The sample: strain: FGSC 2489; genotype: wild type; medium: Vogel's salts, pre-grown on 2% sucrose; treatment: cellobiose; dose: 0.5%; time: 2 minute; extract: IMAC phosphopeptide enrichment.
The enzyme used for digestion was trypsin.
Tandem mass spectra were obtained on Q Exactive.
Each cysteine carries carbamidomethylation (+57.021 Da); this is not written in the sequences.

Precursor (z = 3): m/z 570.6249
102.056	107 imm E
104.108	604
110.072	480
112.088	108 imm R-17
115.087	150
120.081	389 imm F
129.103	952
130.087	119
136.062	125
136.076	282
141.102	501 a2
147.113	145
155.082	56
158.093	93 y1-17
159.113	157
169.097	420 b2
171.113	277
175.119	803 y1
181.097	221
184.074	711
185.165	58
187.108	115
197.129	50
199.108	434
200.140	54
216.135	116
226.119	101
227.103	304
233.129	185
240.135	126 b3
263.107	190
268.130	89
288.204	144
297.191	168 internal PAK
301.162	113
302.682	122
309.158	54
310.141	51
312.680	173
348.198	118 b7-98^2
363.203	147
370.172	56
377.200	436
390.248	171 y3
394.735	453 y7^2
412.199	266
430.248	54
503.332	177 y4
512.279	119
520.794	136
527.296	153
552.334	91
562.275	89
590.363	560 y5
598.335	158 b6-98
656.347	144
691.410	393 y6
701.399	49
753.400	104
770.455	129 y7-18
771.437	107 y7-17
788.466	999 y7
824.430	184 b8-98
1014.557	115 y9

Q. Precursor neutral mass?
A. 1708.853 Da [(m/z − 1.00728) × 3].

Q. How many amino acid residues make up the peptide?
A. It contains 15 residues.

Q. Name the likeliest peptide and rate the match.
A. APAKFT(ph)PEPTSLSKR
How sure: 99%

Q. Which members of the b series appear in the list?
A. b2 and b3.

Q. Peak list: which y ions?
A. y1, y3, y4, y5, y6, y7 and y9.

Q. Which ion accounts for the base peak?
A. m/z 788.466 corresponds to y7, i.e. the last 7 residues (PTSLSKR), charge 1+.